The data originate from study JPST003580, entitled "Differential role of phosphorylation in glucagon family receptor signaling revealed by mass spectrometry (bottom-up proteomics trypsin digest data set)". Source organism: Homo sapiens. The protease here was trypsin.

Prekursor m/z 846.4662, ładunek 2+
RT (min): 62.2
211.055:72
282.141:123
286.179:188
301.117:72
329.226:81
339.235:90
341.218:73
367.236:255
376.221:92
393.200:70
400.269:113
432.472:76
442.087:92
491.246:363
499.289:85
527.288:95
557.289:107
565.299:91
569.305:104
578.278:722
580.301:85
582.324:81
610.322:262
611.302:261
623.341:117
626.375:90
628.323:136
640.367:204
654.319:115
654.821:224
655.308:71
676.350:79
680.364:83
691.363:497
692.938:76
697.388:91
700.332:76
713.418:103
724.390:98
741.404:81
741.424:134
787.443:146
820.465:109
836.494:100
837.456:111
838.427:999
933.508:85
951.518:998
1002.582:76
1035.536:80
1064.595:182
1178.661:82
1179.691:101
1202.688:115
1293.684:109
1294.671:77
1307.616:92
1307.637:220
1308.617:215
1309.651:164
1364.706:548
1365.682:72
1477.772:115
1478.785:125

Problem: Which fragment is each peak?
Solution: 376.221: y3; 491.246: y4; 578.278: y5; 691.363: y6; 838.427: y7; 951.518: y8; 1064.595: y9; 1178.661: y10; 1293.684: y11; 1364.706: y12; 1477.772: y13; 628.323: b6; 741.424: b7; 933.508: y8-H2O; 610.322: b6-H2O; 611.302: b6-NH3; 724.390: b7-NH3; 836.494: b8-H2O; 713.418: a7; 837.456: precursor-H2O^2+; 301.117: internal-ADN; 341.218: internal-NII; 1478.785: y13 isotope

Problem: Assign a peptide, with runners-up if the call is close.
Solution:
1. TIIADNIIFLSDQTK (prob. 0.99)

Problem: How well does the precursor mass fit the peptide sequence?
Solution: The calculated m/z is 846.4644, so the error is +2.2 ppm.